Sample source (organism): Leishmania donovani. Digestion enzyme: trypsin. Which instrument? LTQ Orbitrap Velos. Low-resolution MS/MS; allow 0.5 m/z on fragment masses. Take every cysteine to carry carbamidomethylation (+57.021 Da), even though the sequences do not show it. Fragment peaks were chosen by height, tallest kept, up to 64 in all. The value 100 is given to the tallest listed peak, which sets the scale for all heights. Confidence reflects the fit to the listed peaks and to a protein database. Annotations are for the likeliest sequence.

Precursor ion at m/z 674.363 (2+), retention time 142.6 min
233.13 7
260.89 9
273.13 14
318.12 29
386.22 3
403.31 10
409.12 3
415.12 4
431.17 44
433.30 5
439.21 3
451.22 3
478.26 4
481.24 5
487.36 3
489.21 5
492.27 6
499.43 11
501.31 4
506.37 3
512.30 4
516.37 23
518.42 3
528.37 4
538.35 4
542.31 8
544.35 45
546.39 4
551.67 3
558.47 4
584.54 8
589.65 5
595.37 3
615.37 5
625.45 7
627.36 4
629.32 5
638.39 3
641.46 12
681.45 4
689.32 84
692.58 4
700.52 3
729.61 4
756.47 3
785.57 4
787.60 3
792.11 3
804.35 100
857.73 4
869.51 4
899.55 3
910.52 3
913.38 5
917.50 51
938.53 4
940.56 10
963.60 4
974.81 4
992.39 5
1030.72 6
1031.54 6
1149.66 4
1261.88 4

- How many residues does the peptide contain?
  Length: 12 residues.

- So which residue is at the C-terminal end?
  It is arginine (R).

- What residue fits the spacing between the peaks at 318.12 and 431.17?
  The step is 113.05; leucine or isoleucine (L/I) has residue mass 113.08 and matches it.

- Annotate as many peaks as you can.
  318.12 b3
403.31 a4 or y3-18
431.17 b4
478.26 y4
516.37 a5
544.35 b5
641.46 b6-18
689.32 y6
756.47 b7
804.35 y7
910.52 b9-17
917.50 y8

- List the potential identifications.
  GLFIIDPNGM[+15.9949]VR [99%]

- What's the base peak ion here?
  The ion at m/z 804.35 is y7, corresponding to the last 7 residues (DPNGMVR), charge 1+.